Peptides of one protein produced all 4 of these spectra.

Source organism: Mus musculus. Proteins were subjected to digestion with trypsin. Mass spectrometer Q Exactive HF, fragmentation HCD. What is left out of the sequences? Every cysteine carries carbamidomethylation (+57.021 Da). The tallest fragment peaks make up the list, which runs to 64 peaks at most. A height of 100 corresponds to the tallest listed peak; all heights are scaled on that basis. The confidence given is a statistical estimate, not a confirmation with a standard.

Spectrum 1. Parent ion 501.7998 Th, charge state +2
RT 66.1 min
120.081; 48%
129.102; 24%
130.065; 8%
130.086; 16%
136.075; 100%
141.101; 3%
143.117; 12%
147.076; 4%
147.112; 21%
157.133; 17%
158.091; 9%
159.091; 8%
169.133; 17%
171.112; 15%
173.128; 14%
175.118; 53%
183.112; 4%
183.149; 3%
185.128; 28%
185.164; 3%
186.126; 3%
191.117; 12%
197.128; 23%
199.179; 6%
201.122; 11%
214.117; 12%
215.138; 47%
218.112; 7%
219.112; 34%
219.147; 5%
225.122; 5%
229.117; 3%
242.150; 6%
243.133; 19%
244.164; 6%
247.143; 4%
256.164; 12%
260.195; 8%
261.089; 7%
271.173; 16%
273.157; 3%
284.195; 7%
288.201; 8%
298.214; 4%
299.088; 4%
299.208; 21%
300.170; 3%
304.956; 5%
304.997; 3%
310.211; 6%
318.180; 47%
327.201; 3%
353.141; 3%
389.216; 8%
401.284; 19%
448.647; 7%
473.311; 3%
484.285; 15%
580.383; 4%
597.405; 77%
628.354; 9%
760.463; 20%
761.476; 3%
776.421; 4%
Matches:
- ELYPVLLR - 0.98
Peak identities: 136.08 (Imm-Y) | 158.09 (y1-NH3) | 169.13 (internal-PV-CO) | 175.12 (y1) | 197.13 (internal-PV) | 215.14 (a2) | 225.12 (b2-H2O) | 243.13 (b2) | 271.17 (y2-NH3) | 288.20 (y2) | 299.21 (y5(2+)) | 310.21 (internal-PVL) | 401.28 (y3) | 580.38 (y5-NH3) | 597.41 (y5) | 760.46 (y6)

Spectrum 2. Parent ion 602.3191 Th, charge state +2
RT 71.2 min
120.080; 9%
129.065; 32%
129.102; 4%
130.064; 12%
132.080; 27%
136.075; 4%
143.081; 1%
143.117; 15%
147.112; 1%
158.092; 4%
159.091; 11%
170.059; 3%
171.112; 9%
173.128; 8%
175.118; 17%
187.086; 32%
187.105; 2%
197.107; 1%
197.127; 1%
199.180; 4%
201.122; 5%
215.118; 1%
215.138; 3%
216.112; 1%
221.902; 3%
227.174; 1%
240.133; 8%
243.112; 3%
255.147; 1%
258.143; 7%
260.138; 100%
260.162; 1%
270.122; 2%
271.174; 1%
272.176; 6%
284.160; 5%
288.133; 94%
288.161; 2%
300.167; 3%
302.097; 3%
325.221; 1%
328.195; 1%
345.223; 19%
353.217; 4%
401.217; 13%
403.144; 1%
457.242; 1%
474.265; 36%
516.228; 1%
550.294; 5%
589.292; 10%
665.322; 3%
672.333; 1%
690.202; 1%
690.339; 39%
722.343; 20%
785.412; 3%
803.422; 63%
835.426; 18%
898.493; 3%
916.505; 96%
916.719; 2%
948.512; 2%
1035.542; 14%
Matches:
- TWLLTDEGLR - 0.99
Peak identities: 143.12 (internal-GL-CO) | 158.09 (y1-NH3) | 159.09 (Imm-W) | 171.11 (internal-GL) | 175.12 (y1) | 197.13 (internal-LT-H2O) | 199.18 (internal-LL-CO) | 215.14 (internal-LT) | 227.17 (internal-LL) | 260.14 (a2) | 270.12 (b2-H2O) | 271.17 (y2-NH3) | 272.18 (internal-WL-CO) | 288.13 (b2) | 300.17 (internal-WL) | 302.10 (internal-DEG) | 328.20 (y3-NH3) | 345.22 (y3) | 401.22 (b3) | 403.14 (internal-TDEG) | 457.24 (y4-NH3) | 474.27 (y4) | 589.29 (y5) | 672.33 (y6-H2O) | 690.34 (y6) | 785.41 (y7-H2O) | 803.42 (y7) | 898.49 (y8-H2O) | 916.51 (y8)

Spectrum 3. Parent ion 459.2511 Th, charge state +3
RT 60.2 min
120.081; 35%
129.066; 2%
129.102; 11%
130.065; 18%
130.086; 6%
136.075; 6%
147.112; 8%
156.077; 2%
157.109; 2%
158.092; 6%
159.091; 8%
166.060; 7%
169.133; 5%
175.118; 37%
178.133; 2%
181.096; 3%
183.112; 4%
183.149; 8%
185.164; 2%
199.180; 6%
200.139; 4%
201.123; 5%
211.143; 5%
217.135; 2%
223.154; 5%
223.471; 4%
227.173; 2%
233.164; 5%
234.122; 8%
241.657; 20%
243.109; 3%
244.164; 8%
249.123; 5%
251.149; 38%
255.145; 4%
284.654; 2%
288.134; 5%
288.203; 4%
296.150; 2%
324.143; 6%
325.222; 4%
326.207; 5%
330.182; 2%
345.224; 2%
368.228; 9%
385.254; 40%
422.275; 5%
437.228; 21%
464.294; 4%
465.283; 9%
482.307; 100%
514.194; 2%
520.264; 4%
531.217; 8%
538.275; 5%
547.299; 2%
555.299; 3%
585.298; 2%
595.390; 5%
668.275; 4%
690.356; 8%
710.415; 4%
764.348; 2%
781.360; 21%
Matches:
- LHWTQDLPPLR - 0.99
Peak identities: 157.11 (y1-H2O) | 158.09 (y1-NH3) | 159.09 (Imm-W) | 175.12 (y1) | 183.15 (internal-LP-CO) | 211.14 (internal-LP) | 223.15 (a2) | 241.66 (y4(2+)) | 251.15 (b2) | 288.13 (internal-WT) | 288.20 (y2) | 296.15 (internal-HW-CO) | 324.14 (internal-HW) | 368.23 (y3-NH3) | 385.25 (y3) | 437.23 (b3) | 464.29 (y4-H2O) | 465.28 (y4-NH3) | 482.31 (y4) | 520.26 (b4-H2O) | 531.22 (internal-WTQD) | 538.28 (b4) | 595.39 (y5) | 710.42 (y6) | 781.36 (b6)

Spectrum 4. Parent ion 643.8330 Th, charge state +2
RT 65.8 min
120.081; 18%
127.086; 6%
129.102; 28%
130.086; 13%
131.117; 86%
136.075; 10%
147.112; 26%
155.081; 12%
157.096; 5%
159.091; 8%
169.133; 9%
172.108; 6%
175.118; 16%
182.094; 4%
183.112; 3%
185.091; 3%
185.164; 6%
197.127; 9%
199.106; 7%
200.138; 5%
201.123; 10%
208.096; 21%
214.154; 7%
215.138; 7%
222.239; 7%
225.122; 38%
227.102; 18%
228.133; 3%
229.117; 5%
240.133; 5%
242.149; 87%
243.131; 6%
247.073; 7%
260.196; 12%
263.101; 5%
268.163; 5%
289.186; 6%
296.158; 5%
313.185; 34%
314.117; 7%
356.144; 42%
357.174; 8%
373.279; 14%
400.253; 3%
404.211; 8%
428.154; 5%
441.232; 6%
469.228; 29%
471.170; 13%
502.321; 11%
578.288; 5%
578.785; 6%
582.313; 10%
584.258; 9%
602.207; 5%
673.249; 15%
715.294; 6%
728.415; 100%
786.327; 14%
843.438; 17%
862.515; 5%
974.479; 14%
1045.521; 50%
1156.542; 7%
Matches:
- LQAMDPEEILK - 0.99
Peak identities: 129.10 (y1-H2O) | 130.09 (y1-NH3) | 147.11 (y1) | 199.11 (internal-PE-CO) | 214.15 (a2) | 215.14 (internal-EI-CO) | 225.12 (b2-NH3) | 227.10 (internal-PE) | 242.15 (b2) | 243.13 (internal-EI) | 247.07 (internal-MD) | 260.20 (y2) | 296.16 (b3-NH3) | 313.19 (b3) | 356.14 (internal-PEE) | 373.28 (y3) | 469.23 (internal-PEEI) | 471.17 (internal-DPEE) | 502.32 (y4) | 578.29 (y10-H2O(2+)) | 578.79 (y10-H2O(2+) M+1) | 582.31 (internal-PEEIL) | 728.42 (y6) | 843.44 (y7) | 974.48 (y8) | 1045.52 (y9) | 1156.54 (y10-NH3)

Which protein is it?
RNA polymerase II-associated protein 1 (Rpap1, Q80TE0).

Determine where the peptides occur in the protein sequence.
LQAMDPEEILK (235-245), LHWTQDLPPLR (353-363), ELYPVLLR (709-716), TWLLTDEGLR (1354-1363).

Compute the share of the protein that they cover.
40 of 1409 amino acid residues (3%).